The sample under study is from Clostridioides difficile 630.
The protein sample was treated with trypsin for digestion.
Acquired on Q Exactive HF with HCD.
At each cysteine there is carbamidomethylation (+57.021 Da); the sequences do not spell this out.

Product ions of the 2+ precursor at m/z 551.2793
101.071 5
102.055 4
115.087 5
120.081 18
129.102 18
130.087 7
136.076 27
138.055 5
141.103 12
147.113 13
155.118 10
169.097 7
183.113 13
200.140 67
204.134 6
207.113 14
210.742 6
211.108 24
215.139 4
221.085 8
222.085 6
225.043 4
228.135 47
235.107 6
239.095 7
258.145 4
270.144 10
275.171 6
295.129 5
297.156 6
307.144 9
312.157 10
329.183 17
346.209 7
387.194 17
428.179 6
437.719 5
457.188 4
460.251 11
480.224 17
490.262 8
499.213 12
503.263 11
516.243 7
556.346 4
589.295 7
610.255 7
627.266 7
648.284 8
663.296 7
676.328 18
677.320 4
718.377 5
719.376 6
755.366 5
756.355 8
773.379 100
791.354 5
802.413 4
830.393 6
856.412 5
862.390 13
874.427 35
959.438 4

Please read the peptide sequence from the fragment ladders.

Precursor record: m/z 551.2793 | charge 2+ | neutral mass 1100.544 Da.

y series read C-terminus first; origin at water plus a proton (19.018):
y1 147.113: +128.095 = K
y2 275.171: +128.058 = Q
y3 346.209: +71.038 = A
y4 460.251: +114.042 = N
y5 589.295: +129.044 = E
y6 676.328: +87.033 = S
y7 773.379: +97.051 = P
y8 874.427: +101.048 = T
Remainder from the last y ion to MH+: 227.12 = a gap that could be A + R, or L/I + N, or Q + V

Stepping through the b ions from the N-terminus, beginning from a proton (1.007):
b2 228.135: +227.128 = a gap that could be A + R, or L/I + N, or Q + V
b3 329.183: +101.048 = T
b ion 756.355: +427.172 = a stretch of undetermined residues
What remains between the final b ion and the whole peptide (MH+, less water)? 327.19 = a stretch of undetermined residues

What the steps support is [gap 227.128]TPSENAQK; they leave the rest open.

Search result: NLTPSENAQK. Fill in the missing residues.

- NL: calculated 227.127, observed 227.128
The whole peptide comes to 1100.546 Da, against 1100.544 measured.

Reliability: 0.99
Annotated peaks:
  147.113 y_1
  275.171 y_2
  346.209 y_3
  460.251 y_4
  589.295 y_5
  676.328 y_6
  773.379 y_7
  387.194 y_7++
  874.427 y_8
  437.719 y_8++
  228.135 b_2
  329.183 b_3
  756.355 b_7
  129.102 y_1-H2O
  130.087 y_1-NH3
  258.145 y_2-NH3
  755.366 y_7-H2O
  856.412 y_8-H2O
  211.108 b_2-NH3
  312.157 b_3-NH3
  200.140 a_2
  215.139 internal-LT
  428.179 internal-PSEN
  499.213 internal-PSENA
  101.071 immonium Q
  102.055 immonium E